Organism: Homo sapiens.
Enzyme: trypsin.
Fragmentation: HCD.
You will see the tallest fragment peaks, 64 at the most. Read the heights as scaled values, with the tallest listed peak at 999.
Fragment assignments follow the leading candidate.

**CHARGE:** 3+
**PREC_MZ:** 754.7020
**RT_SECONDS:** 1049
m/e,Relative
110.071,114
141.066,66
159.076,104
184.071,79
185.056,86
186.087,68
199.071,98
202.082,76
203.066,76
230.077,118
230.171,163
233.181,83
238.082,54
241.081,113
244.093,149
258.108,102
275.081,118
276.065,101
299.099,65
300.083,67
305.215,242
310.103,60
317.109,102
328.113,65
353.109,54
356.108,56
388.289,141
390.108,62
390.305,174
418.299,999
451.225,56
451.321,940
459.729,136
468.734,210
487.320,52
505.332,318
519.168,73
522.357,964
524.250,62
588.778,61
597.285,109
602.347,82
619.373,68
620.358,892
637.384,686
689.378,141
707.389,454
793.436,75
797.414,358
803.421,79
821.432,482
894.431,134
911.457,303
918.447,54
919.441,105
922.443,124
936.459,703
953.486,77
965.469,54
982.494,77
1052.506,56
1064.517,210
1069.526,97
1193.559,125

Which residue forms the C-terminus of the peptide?
Lysine, i.e. K.

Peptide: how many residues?
15 amino acid residues.

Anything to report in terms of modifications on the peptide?
Yes (a TMTpro tag on the N-terminus, carbamidomethylation on C12 and a TMTpro tag on K15).

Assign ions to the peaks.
{"internal-SA-18": 141.066, "internal-SA": 159.076, "internal-SN-18": 184.071, "internal-SD-18": 185.056, "internal-AN": 186.087, "internal-SN": 202.082, "internal-SD": 203.066, "internal-ND": 230.077, "internal-DQ": 244.093, "internal-QE": 258.108, "internal-NC(cam)": 275.081, "internal-C(cam)D": 276.065, "internal-DSN-18": 299.099, "intact tag": 305.215, "internal-DSN": 317.109, "internal-NC(cam)D": 390.108, "a1": 390.305, "b1": 418.299, "y1": 451.321, "b2-18": 487.320, "b2": 505.332, "y2": 522.357, "b3-18": 602.347, "y3-18": 619.373, "b3": 620.358, "y3": 637.384, "b4-18": 689.378, "b4": 707.389, "a5": 793.436, "y4": 797.414, "b5-18": 803.421, "b5": 821.432, "y5-17": 894.431, "y5": 911.457, "b6-18": 918.447, "b6-17": 919.441, "b6": 936.459, "y6-17": 965.469, "y6": 982.494, "y7-17": 1052.506, "b7": 1064.517, "y7": 1069.526, "b8": 1193.559}

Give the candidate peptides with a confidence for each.
(tmtpro)-ISDSNDQESANC(cam)DAK(tmtpro) (prob. 99%)

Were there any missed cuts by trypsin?
Missed sites: 0.

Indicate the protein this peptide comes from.
General transcription factor 3C polypeptide 3 (GTF3C3, Q9Y5Q9), residues 596 to 610.